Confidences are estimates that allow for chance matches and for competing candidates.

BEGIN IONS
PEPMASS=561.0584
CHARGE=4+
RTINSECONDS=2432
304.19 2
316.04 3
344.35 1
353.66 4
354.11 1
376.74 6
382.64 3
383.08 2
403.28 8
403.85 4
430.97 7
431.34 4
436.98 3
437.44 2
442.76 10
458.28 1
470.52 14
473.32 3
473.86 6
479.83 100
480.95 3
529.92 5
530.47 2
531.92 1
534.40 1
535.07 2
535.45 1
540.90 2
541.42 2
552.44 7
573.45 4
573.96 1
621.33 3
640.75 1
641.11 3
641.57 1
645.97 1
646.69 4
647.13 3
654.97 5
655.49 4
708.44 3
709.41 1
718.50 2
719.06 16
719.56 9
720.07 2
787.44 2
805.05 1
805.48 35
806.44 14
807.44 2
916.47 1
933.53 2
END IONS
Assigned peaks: 621.33 y5, 708.44 y6 +S, 805.48 y7 +P, 403.28 y7++, 473.32 b3++ +[+304.2071]-AHK[+304.2071], 529.92 b4++ +I, 573.45 b5++ +S, 654.97 b6++ +Y, 719.06 b7++ +Q, 479.83 b7+++, 709.41 y6 isotope, 806.44 y7 isotope
Interpretation: [+304.2071]-AHK[+304.2071]ISYQPSSTEER, high
Intensity explained: 59%
Bonds covered: 7 of 13
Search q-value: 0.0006
Stretches of unproven order: A1-K3, S10-R14

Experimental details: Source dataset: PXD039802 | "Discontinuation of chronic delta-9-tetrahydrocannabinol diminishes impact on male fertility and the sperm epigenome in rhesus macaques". The specimen is from Macaca mulatta. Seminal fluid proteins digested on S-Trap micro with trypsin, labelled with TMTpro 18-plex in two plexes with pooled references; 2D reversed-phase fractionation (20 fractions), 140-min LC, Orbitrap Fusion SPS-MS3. Sample conditions: run type: fraction series; material: seminal fluid; mixed conditions: pre-THC, moderate THC, heavy THC and post-discontinuation samples plus pooled reference. The protein sample was treated with trypsin for digestion. Measured on Orbitrap Fusion. Fragment masses are of low resolution, good to about 0.5 m/z.